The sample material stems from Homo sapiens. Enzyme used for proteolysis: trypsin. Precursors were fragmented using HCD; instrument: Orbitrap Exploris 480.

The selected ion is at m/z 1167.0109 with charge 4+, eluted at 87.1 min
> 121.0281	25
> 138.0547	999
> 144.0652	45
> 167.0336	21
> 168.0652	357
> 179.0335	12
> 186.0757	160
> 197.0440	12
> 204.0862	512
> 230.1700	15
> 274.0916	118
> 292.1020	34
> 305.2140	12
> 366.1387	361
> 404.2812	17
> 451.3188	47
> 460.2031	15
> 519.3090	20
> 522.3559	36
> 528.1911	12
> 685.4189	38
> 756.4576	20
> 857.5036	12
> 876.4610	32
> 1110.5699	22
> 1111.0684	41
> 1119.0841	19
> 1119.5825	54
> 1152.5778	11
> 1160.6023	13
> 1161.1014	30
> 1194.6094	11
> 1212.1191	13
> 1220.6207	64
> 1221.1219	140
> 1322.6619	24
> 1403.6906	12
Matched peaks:
y1+ +K[+304.2071]	451.3188
y2+ +A	522.3559
y3+ +Y	685.4189
y4+ +A	756.4576
y5+ +T	857.5036
b1+ +[+304.2071]-V	404.2812
b2+ +D	519.3090
b5+ +LED	876.4610
b7+ +FE	1152.5778
HexNAc fragment oxonium	138.0547
HexNAc fragment oxonium	144.0652
HexNAc-2H2O oxonium	168.0652
HexNAc-H2O oxonium	186.0757
HexNAc oxonium	204.0862
HexHexNAc oxonium	366.1387
Hex2HexNAc oxonium	528.1911
Y0++	1119.0841
Y1++	1220.6207
cleaved tag	305.2140
Y1++ isotope	1221.1219
Leading candidate: [+304.2071]-VDLEDFENNTAYAK[+304.2071] plus an N-glycan near 2426 Da; its composition is open, taking the precursor as the M+2 isotope peak
Probability correct: 90%
Precursor neutral mass: 4664.014 Da